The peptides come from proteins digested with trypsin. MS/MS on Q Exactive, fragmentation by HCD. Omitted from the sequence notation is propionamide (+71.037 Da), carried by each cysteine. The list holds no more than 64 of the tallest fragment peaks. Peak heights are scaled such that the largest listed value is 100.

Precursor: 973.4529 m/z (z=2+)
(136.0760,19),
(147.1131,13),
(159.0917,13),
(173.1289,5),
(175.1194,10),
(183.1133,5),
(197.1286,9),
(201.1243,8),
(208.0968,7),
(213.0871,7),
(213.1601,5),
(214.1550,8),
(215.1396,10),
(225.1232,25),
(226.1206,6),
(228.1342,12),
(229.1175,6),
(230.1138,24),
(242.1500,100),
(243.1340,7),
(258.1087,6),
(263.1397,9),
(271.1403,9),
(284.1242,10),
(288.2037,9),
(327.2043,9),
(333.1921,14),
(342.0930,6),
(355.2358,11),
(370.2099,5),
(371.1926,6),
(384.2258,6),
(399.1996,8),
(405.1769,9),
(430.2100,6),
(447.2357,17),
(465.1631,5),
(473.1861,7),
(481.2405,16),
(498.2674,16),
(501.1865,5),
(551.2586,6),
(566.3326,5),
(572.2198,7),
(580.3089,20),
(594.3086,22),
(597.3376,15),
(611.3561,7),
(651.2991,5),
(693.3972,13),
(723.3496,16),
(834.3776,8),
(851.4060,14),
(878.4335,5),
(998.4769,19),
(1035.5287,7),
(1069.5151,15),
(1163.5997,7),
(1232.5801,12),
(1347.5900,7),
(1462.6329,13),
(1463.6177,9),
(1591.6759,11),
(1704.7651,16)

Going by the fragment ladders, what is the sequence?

The precursor has m/z 973.4529 and charge 2+, which gives a neutral mass of 1944.891 Da.

y ions read from the C-terminal end; the starting point is water plus a proton (19.018):
y1 147.1131: +128.0953 = K
y2 333.1921: +186.0790 = W
y3 447.2357: +114.0436 = N
y4 594.3086: +147.0729 = F
y5 723.3496: +129.0410 = E
y6 851.4060: +128.0564 = Q
y7 998.4769: +147.0709 = F
y8 1069.5151: +71.0382 = A
y9 1232.5801: +163.0650 = Y
y10 1347.5900: +115.0099 = D
y11 1462.6329: +115.0429 = D
y12 1591.6759: +129.0430 = E
y13 1704.7651: +113.0892 = L/I
From the final y ion to the whole peptide (MH+): 241.13 = a gap, perhaps L/I + Q

Take a proton (1.007) as the start and read the b series from the N-terminus:
b2 242.1500: +241.1427 = a gap, perhaps L/I + Q
b3 355.2358: +113.0858 = L/I

Sequence with mass gaps: [gap 241.1427]LEDDYAFQEFNWK. Any L could be I.

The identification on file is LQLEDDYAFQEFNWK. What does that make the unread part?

Gap 241.1427 -> LQ (241.143)
Whole peptide: calculated 1944.889 Da, measured 1944.891.

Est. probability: 99%
Annotated peaks:
Imm-Y	136.0760
y1	147.1131
Imm-W	159.0917
a2	214.1550
int LE-CO	215.1396
b2-NH3	225.1232
int QE-CO	230.1138
b2	242.1500
int LE	243.1340
int QE	258.1087
y2	333.1921
b3	355.2358
int QLE	371.1926
int FQE	405.1769
y3-NH3	430.2100
y3	447.2357
int DDYA	465.1631
int LEDD	473.1861
y4	594.3086
y5	723.3496
y6-NH3	834.3776
y6	851.4060
y7	998.4769
y8	1069.5151
y9	1232.5801
y10	1347.5900
y11	1462.6329
y12	1591.6759
y13	1704.7651